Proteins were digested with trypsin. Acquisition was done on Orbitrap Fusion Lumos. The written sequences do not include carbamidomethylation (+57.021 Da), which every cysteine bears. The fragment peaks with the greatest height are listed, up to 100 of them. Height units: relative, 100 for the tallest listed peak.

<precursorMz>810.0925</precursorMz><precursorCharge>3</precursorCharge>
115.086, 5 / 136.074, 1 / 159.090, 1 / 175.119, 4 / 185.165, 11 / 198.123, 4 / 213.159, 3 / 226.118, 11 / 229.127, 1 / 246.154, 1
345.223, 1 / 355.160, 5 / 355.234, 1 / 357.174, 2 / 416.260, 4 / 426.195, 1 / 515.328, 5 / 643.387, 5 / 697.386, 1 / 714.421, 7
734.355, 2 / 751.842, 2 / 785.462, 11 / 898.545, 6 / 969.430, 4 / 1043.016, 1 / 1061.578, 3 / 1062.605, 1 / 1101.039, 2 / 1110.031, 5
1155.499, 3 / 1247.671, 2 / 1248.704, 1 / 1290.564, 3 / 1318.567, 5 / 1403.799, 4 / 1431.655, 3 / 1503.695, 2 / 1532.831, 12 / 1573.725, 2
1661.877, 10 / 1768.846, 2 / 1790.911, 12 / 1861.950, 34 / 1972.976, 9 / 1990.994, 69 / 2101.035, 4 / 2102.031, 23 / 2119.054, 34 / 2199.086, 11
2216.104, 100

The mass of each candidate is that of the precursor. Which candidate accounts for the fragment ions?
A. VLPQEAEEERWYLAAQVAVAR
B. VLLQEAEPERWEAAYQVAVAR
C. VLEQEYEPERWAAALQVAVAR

A; VLPQEAEEERWYLAAQVAVAR.

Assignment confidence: 0.99
Ions assigned:
136.074 imm Y
159.090 imm W
175.119 y1
185.165 a2
198.123 internal-PQ-28
213.159 b2
226.118 internal-PQ
229.127 y2-17
246.154 y2
345.223 y3
355.160 internal-PQE
416.260 y4
426.195 internal-PQEA
515.328 y5
643.387 y6
714.421 y7
785.462 y8
898.545 y9
1403.799 y12
1532.831 y13
1661.877 y14
1768.846 b15-17
1790.911 y15
1861.950 y16
1972.976 y17-18
1990.994 y17
2101.035 y18-18
2102.031 y18-17
2119.054 y18
2199.086 y19-17
2216.104 y19